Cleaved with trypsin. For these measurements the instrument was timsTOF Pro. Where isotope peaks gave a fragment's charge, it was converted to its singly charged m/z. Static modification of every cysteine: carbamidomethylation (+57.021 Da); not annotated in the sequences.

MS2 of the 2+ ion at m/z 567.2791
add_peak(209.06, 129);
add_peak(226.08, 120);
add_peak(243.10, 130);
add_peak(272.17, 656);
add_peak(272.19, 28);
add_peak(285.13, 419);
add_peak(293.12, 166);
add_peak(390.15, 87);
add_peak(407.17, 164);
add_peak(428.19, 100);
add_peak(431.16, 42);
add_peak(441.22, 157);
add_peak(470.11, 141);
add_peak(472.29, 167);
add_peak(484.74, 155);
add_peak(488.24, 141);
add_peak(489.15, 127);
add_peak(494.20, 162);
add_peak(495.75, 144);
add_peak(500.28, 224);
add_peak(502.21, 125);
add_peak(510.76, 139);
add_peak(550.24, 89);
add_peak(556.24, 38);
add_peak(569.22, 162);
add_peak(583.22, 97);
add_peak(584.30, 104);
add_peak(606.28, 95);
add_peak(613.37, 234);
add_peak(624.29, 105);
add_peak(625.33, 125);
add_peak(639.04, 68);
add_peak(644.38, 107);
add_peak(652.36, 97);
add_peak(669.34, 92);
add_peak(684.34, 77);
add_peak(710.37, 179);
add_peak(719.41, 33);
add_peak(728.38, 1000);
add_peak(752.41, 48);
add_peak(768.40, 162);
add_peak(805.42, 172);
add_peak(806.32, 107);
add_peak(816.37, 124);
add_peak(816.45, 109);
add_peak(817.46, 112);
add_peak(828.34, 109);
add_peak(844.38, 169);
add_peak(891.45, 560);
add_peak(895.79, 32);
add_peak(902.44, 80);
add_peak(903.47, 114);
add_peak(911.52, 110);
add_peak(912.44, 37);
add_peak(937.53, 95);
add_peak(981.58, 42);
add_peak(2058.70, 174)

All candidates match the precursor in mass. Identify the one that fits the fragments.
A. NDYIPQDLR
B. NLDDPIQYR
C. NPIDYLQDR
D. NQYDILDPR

Answer: D
For the b and y ions, the match counts are 0 for A, 0 for B, 0 for C and 6 for D.

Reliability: 99%
Marked peaks:
* 728.38 = y6
* 272.17 = y2
* 891.45 = y7
* 613.37 = y5
* 500.28 = y4
* 710.37 = y6-18
* 844.38 = b7-18
* 243.10 = b2
* 226.08 = b2-17